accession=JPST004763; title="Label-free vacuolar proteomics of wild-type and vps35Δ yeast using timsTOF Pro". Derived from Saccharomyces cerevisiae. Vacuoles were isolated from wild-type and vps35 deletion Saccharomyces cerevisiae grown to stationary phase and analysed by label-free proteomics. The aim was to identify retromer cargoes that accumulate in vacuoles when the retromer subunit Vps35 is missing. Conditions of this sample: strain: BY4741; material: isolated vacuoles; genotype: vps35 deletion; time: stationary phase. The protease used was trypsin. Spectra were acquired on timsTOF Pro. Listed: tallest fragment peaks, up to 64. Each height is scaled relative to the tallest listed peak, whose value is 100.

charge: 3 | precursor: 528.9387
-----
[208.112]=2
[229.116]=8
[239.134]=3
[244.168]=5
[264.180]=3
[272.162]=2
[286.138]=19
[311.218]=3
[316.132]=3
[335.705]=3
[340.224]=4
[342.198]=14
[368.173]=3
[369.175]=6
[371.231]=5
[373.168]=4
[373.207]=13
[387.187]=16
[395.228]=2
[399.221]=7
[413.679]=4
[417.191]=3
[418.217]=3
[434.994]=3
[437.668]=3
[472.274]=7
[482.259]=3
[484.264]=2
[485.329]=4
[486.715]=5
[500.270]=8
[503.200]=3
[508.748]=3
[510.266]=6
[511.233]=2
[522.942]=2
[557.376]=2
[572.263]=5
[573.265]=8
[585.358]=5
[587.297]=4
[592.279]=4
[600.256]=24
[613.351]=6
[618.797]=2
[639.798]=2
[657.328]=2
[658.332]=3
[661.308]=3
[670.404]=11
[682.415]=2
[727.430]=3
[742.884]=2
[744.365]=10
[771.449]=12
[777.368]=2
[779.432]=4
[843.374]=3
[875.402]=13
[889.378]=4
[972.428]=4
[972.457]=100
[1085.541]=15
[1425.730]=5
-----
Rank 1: TGLDLLPMSFHPEK
Posterior probability: 99%
Mods: none
Elemental formula: C72H113N17O21S
Monoisotopic mass: 1583.8018 Da
Matched intensity: 62%
Backbone bonds with an ion: 9 of 13
Species: Saccharomyces cerevisiae
Interpreted peaks:
  229.116 internal LD
  244.168 a3
  272.162 b3
  286.138 internal GLD
  316.132 internal PMS
  369.175 b4-H2O
  373.207 y3
  387.187 b4
  399.221 internal GLDL
  472.274 a5
  482.259 b5-H2O
  500.270 b5
  510.266 y4
  585.358 a6
  600.256 internal PMSFH
  613.351 b6
  657.328 y5
  744.365 y6
  875.402 y7
  972.457 y8
  1085.541 y9